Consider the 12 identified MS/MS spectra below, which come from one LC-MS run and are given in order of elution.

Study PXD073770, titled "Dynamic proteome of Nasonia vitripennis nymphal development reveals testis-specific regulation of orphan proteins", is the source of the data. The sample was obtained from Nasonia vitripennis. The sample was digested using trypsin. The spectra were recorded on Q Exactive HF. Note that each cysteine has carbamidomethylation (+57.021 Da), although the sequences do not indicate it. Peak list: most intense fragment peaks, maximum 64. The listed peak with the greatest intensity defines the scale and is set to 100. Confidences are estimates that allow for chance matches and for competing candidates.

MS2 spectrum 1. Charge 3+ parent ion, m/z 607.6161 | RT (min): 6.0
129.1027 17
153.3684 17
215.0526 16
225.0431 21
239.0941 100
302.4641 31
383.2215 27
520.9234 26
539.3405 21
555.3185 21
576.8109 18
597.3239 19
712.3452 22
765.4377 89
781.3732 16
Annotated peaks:
129.1027 → y1-H2O
383.2215 → y6²⁺
520.9234 → y13³⁺
539.3405 → y4
597.3239 → y10²⁺
712.3452 → y12²⁺
765.4377 → y6
Peptide call: MEHDDGKNEPEHVRK
Probability: 0.90
Elemental formula: C74H117N25O27S; Matched intensity: 48%; Protein match: RRM domain-containing protein (100123675, A0A7M7PZM6)

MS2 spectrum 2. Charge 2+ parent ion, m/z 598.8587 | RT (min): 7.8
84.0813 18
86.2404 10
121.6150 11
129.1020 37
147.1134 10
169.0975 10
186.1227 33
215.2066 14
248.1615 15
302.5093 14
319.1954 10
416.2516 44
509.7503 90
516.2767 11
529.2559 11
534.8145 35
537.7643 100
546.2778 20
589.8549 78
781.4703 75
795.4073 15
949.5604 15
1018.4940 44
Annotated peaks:
84.0813 → imm. K-NH3
129.1020 → y1-H2O
147.1134 → y1
186.1227 → a2
248.1615 → y2
319.1954 → y3
416.2516 → y4
589.8549 → precursor-H2O²⁺
781.4703 → b7
949.5604 → b9
Peptide call: NVSRPVKPATK
Probability: 0.90
Elemental formula: C52H93N17O15; Matched intensity: 47%; Protein match: Ubiquitin carboxyl-terminal hydrolase 47 (A0A7M7QBM2)

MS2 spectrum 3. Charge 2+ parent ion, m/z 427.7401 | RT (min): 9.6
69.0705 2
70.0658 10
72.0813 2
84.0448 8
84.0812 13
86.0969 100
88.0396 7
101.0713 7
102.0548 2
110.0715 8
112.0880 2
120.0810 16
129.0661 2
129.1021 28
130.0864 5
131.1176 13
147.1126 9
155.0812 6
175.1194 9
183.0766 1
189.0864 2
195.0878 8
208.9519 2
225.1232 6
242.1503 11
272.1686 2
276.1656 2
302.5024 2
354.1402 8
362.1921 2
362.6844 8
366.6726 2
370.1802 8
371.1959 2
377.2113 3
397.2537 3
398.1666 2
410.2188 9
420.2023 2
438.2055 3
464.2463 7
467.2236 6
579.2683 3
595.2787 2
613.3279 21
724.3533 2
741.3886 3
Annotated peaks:
84.0448 → imm. E-H2O
84.0812 → imm. K-NH3
86.0969 → imm. L/I
101.0713 → imm. Q
102.0548 → imm. E
110.0715 → imm. H
129.1021 → y1-H2O
130.0864 → y1-NH3
147.1126 → y1
225.1232 → b2-NH3
242.1503 → b2
354.1402 → internal SEH
362.1921 → y6-H2O²⁺
362.6844 → y6-NH3²⁺
371.1959 → y6²⁺
397.2537 → y3
467.2236 → internal SEHL
595.2787 → b5
613.3279 → y5
724.3533 → y6-NH3
741.3886 → y6
Peptide call: IQSEHLK
Probability: 0.98
Elemental formula: C37H63N11O12; Matched intensity: 66%; Protein match: Tetratricopeptide repeat protein 1 (A0A7M7QUZ1)

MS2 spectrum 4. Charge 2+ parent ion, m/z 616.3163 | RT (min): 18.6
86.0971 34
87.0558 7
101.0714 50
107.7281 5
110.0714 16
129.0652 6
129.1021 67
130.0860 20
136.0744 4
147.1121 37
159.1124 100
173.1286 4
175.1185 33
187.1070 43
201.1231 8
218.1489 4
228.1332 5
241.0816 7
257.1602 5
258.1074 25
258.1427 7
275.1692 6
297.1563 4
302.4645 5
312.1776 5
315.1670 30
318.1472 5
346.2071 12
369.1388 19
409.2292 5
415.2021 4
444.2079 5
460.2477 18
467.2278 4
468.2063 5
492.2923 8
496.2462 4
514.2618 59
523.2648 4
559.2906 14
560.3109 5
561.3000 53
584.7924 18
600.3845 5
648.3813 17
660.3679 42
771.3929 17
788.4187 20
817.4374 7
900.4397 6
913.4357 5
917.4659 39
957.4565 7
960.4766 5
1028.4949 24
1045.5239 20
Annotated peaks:
87.0558 → imm. N
101.0714 → imm. Q
129.1021 → y1-H2O
130.0860 → y1-NH3
147.1121 → y1
159.1124 → a2
173.1286 → internal VT-CO
187.1070 → b2
201.1231 → internal VT
228.1332 → internal VQ
257.1602 → y2-H2O
258.1074 → internal QE
258.1427 → y2-NH3
275.1692 → y2
297.1563 → b3-H2O
315.1670 → b3
346.2071 → y3
444.2079 → b4
460.2477 → y4
514.2618 → y9-H2O²⁺
523.2648 → y9²⁺
561.3000 → y5
660.3679 → y6
771.3929 → y7-NH3
788.4187 → y7
900.4397 → y8-NH3
917.4659 → y8
957.4565 → b9
1028.4949 → y9-NH3
1045.5239 → y9
Peptide call: SVQEQVTNAQK
Probability: 0.99
Elemental formula: C50H86N16O20; Matched intensity: 75%

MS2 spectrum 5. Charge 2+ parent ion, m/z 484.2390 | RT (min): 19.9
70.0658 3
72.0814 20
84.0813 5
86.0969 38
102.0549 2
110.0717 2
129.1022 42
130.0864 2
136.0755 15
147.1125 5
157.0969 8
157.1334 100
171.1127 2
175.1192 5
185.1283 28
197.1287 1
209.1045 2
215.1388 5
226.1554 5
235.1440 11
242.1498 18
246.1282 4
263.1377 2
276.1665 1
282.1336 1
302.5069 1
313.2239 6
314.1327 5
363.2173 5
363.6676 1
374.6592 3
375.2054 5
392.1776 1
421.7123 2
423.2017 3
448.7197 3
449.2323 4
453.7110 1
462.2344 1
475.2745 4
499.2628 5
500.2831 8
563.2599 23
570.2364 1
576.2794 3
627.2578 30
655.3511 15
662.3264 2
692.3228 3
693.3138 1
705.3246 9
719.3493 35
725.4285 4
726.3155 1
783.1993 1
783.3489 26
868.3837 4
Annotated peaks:
72.0814 → imm. V
86.0969 → imm. L/I
129.1022 → internal GV-CO
157.0969 → internal GV
157.1334 → a2
171.1127 → internal IG
175.1192 → y1
185.1283 → b2
242.1498 → b3
276.1665 → y2
282.1336 → y5-CH4SO²⁺
314.1327 → y5²⁺
363.6676 → y6²⁺
392.1776 → y7²⁺
423.2017 → y3
448.7197 → y8²⁺
563.2599 → y5-CH4SO
570.2364 → y4
627.2578 → y5
662.3264 → y6-CH4SO
719.3493 → y7-CH4SO
783.3489 → y7
Peptide call: AIGVGM[+15.9949]M[+15.9949]TR
Probability: 0.99
Elemental formula: C38H70N12O13S2; Matched intensity: 73%; Protein match: Fatty acid-binding protein, muscle (100120312, A0A7M7G8K8)

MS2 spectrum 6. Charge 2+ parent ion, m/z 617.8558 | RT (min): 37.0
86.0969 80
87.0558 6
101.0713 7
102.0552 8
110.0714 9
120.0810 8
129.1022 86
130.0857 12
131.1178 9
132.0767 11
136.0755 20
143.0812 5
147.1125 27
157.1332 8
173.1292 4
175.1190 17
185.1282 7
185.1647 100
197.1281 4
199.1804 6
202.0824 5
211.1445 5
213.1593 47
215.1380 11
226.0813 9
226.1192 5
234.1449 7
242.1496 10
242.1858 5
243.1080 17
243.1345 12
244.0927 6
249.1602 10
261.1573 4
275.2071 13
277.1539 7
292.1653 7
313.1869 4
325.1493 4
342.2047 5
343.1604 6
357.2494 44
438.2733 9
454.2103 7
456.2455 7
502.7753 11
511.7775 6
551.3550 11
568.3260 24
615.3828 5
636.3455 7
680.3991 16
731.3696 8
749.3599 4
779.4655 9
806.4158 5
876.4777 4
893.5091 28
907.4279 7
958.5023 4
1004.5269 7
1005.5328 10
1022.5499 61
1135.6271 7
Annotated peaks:
86.0969 → imm. L/I
87.0558 → imm. N
102.0552 → imm. E
129.1022 → y1-H2O
130.0857 → y1-NH3
136.0755 → imm. Y
147.1125 → y1
185.1647 → a2
213.1593 → b2
215.1380 → internal LE-CO
226.0813 → internal EN-H2O
243.1345 → internal LE
244.0927 → internal EN
249.1602 → internal LY-CO
275.2071 → y2
277.1539 → internal LY
292.1653 → internal YK
325.1493 → internal ENV-H2O
342.2047 → b3
343.1604 → internal ENV
438.2733 → y3
456.2455 → b4
502.7753 → y8-H2O²⁺
511.7775 → y8²⁺
551.3550 → y4
568.3260 → y9²⁺
680.3991 → y5
779.4655 → y6
876.4777 → y7-NH3
893.5091 → y7
1005.5328 → y8-NH3
1022.5499 → y8
1135.6271 → y9
Peptide call: VLENVELYKK
Probability: 0.99
Elemental formula: C57H95N13O17; Matched intensity: 72%; Protein match: Eukaryotic translation initiation factor 3 subunit L (100114220, A0A7M7G384)

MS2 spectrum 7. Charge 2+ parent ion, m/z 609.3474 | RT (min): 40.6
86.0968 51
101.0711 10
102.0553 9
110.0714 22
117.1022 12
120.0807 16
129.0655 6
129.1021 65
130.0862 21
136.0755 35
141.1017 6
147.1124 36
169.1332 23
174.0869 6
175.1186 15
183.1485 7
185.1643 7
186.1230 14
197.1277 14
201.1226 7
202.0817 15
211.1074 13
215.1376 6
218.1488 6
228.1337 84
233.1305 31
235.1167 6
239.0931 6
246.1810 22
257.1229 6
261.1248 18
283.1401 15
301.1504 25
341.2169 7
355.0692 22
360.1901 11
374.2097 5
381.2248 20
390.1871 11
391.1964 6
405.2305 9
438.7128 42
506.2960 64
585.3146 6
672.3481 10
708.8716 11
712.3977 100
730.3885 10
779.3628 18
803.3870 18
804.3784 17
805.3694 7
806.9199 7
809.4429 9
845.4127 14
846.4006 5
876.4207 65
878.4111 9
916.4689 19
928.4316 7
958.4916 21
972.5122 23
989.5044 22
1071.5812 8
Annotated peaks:
86.0968 → imm. L/I
102.0553 → imm. E
129.1021 → y1-H2O
130.0862 → y1-NH3
136.0755 → imm. Y
147.1124 → y1
246.1810 → y2
360.1901 → internal PYV
381.2248 → b3-H2O
405.2305 → b7²⁺
506.2960 → y4
712.3977 → b6
809.4429 → b7
972.5122 → b8
1071.5812 → b9
Peptide call: RIEVVDPYVK
Probability: 0.90
Elemental formula: C56H92N14O16; Matched intensity: 39%; Protein match: RNA helicase (100124197, A0A7M7IVC4)
Likely interfering peptide: NSVIMSGFPHK, 2+, precursor 608.81. Ions: b2 202.0817, b3 301.1504, y5 585.3146, y6 672.3481, y7 803.3870, y8 916.4689

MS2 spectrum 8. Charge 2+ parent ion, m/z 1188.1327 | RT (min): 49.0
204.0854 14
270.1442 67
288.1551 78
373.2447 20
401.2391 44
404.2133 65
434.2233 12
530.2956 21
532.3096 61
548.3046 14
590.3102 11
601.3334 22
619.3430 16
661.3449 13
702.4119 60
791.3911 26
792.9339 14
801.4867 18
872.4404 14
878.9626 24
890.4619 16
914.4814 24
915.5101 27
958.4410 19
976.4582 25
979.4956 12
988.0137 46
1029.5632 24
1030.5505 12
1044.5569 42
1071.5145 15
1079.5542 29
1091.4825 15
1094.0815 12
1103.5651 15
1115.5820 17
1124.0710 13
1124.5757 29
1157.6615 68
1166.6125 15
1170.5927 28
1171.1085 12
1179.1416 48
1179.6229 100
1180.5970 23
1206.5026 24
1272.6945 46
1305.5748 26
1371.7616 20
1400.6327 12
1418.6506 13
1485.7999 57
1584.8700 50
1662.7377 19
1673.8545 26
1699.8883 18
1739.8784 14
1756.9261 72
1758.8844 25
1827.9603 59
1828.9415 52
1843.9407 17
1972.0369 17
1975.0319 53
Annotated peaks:
270.1442 → b3-H2O
288.1551 → b3
373.2447 → a4
401.2391 → b4
404.2133 → y4
530.2956 → b5-H2O
532.3096 → y5
548.3046 → b5
601.3334 → b6-H2O
619.3430 → b6
702.4119 → y7
791.3911 → b8
792.9339 → y15²⁺
801.4867 → y8
872.4404 → b9-H2O
878.9626 → y17²⁺
890.4619 → b9
914.4814 → y18²⁺
915.5101 → y9
979.4956 → y19-NH3²⁺
988.0137 → y19²⁺
1029.5632 → y10
1044.5569 → y20²⁺
1079.5542 → b21²⁺
1094.0815 → y21²⁺
1103.5651 → b11
1157.6615 → y11
1179.1416 → precursor-H2O²⁺
1179.6229 → precursor-NH3²⁺
1272.6945 → y12
1371.7616 → y13
1485.7999 → y14
1584.8700 → y15
1673.8545 → b16
1699.8883 → y16
1739.8784 → y17-NH3
1756.9261 → y17
1827.9603 → y18
1843.9407 → b18
1972.0369 → b19
1975.0319 → y19
Peptide call: TSVIFAGDVNVDKNNVGIKGEAK
Probability: 0.99
Elemental formula: C103H171N29O35; Matched intensity: 77%; Protein match: Apolipophorins (100120378, A0A7M7G5E8)

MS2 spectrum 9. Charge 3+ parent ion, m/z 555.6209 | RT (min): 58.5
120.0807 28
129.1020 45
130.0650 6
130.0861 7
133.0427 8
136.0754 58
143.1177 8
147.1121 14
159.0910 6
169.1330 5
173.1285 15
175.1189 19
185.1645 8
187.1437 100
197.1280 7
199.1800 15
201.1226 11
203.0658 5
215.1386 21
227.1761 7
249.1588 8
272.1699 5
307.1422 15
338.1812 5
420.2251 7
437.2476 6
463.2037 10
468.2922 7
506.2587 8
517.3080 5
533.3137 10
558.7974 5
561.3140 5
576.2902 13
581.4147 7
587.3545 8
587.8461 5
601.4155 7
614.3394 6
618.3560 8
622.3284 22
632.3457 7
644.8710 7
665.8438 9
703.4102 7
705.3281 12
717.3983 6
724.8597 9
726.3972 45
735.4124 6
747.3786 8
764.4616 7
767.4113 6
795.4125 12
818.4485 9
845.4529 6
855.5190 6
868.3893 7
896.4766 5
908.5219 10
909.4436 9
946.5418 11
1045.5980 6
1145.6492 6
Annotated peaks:
136.0754 → imm. Y
175.1189 → y1
199.1800 → a2
227.1761 → b2
338.1812 → y2
420.2251 → y3-NH3
437.2476 → y3
622.3284 → y5
735.4124 → y6
Peptide call: IISMQQGGDLGQVYR
Probability: 0.90
Elemental formula: C71H117N21O23S; Matched intensity: 18%
Likely interfering peptide: TLYDKVKDGILLCK, 3+, precursor 555.98. Ions: y1 147.1121, b2 215.1386, y2 307.1422, y4 533.3137, y6 703.4102, y8 946.5418, y9 1045.5980

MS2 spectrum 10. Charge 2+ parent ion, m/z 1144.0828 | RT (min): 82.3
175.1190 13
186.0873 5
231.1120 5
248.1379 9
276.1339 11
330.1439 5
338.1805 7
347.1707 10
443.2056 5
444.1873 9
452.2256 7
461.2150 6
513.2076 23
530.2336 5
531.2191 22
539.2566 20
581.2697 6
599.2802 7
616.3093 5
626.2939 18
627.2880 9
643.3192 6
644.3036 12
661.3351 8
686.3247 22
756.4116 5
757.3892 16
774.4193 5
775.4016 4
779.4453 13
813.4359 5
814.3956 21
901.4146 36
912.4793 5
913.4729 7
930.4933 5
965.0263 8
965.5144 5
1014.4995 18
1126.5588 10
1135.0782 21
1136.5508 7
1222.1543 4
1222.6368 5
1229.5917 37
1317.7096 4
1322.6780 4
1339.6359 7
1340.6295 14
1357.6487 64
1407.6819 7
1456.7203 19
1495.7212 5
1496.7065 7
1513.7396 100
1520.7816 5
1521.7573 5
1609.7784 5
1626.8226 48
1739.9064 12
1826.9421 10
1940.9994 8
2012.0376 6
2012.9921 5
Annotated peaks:
175.1190 → y1
186.0873 → internal AN
248.1379 → a2
276.1339 → b2
330.1439 → b3-NH3
338.1805 → y2
347.1707 → b3
443.2056 → b4-H2O
444.1873 → b4-NH3
452.2256 → y3
461.2150 → b4
530.2336 → b5-H2O
531.2191 → b5-NH3
539.2566 → y4
643.3192 → b6-H2O
644.3036 → b6-NH3
661.3351 → b6
686.3247 → y5
756.4116 → b7-H2O
757.3892 → b7-NH3
774.4193 → b7
901.4146 → y7
913.4729 → b9-NH3
1014.4995 → y8
1135.0782 → precursor-H2O²⁺
1229.5917 → y10
1339.6359 → y11-H2O
1340.6295 → y11-NH3
1357.6487 → y11
1456.7203 → y12
1495.7212 → y13-H2O
1496.7065 → y13-NH3
1513.7396 → y13
1626.8226 → y14
1739.9064 → y15
1826.9421 → y16
1940.9994 → y17
2012.0376 → y18
Peptide call: QFANSLLGVQSQLSQFSNYR
Probability: 0.99
Elemental formula: C101H155N29O32; Matched intensity: 76%

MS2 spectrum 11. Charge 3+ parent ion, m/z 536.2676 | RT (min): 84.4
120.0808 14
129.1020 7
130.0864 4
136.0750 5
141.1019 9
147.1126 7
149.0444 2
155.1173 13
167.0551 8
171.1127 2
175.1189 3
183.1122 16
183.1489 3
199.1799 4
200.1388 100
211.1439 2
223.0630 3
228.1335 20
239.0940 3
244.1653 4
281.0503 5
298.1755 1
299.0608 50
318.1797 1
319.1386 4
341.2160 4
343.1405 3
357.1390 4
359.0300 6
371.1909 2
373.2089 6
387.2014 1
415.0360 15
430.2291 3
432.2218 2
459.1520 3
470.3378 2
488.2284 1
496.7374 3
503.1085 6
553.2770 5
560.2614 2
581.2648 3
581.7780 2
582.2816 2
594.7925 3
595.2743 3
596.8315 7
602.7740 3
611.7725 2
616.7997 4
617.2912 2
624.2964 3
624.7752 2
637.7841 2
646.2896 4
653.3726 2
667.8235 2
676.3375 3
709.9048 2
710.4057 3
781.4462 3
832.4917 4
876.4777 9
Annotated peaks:
129.1020 → y1-H2O
130.0864 → y1-NH3
147.1126 → y1
200.1388 → a2
228.1335 → b2
341.2160 → b3
581.2648 → b9²⁺
624.7752 → y9-H2O²⁺
Peptide call: LNLCQRDCTWIK
Probability: 0.90
Elemental formula: C68H111N21O20S2; Matched intensity: 35%; Protein match: Spondin-1 (A0A7M6UCW6)

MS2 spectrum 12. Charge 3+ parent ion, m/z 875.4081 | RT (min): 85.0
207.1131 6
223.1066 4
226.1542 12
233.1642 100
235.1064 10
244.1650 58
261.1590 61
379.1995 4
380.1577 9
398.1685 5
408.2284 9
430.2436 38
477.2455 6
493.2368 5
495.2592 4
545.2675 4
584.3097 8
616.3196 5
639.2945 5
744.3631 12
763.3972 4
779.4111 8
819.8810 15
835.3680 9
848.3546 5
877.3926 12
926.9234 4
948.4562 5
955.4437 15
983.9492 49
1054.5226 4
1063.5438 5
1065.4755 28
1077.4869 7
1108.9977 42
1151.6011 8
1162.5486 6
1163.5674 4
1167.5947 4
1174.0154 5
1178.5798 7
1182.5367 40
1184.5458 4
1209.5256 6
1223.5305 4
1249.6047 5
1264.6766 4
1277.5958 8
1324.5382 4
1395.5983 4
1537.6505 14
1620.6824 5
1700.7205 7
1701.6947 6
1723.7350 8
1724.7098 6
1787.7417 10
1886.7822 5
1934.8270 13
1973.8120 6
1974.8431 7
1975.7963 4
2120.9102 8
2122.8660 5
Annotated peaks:
207.1131 → y3-NH3²⁺
226.1542 → y2-H2O
233.1642 → a2
235.1064 → internal FS
244.1650 → y2
261.1590 → b2
380.1577 → internal FSY-H2O
398.1685 → internal FSY
408.2284 → b3
430.2436 → y3
477.2455 → b4-H2O
495.2592 → b4
545.2675 → y4
616.3196 → y5
639.2945 → y10²⁺
744.3631 → y6
819.8810 → y13²⁺
877.3926 → y14²⁺
926.9234 → y15²⁺
955.4437 → y16²⁺
983.9492 → y17²⁺
1065.4755 → y18²⁺
1108.9977 → y19²⁺
1162.5486 → y9
1174.0154 → y20-NH3²⁺
1182.5367 → y20²⁺
1277.5958 → y10
Peptide call: FLFSYGGVDFVDDRFDQADWPK
Probability: 0.99
Elemental formula: C124H166N28O36; Matched intensity: 71%; Protein match: glutathione transferase (100117248, A0A7M7H2A7)